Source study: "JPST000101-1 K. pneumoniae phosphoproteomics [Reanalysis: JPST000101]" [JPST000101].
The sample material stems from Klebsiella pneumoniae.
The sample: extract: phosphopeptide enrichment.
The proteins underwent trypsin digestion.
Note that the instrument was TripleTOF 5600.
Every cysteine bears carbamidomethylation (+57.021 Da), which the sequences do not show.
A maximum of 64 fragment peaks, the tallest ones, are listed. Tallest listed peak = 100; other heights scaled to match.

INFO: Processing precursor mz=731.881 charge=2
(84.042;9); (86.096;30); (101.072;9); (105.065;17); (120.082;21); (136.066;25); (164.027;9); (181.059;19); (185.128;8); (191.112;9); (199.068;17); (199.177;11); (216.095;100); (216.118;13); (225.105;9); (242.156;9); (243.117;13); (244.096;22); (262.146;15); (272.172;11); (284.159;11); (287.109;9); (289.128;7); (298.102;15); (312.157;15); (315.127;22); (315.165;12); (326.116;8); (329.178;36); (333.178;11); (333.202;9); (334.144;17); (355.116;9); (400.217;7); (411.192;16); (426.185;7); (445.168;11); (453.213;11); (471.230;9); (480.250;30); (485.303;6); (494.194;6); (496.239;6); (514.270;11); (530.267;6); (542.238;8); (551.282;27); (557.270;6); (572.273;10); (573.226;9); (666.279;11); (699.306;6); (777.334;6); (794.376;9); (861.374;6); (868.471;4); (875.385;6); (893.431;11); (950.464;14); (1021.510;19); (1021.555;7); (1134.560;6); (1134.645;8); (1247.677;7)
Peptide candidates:
* SQLIAGVQDAFADK	99%
Mods: none
Chemical formula: C64H103N17O22
Intensity explained: 47%
Cleavages seen: 9 of 13
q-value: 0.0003
Observed mass: 1461.747 Da
Fragment matches: 86.096 (immonium L/I), 101.072 (immonium Q), 120.082 (immonium F), 185.128 (int IA), 199.068 (b2-NH3), 216.095 (b2), 244.096 (int QD), 312.157 (b3-NH3), 315.165 (y3-H2O), 329.178 (b3), 333.178 (y3), 480.250 (y4), 551.282 (y5), 777.334 (y7-NH3), 794.376 (y7), 893.431 (y8), 950.464 (y9), 1021.510 (y10), 1134.560 (y11), 1247.677 (y12)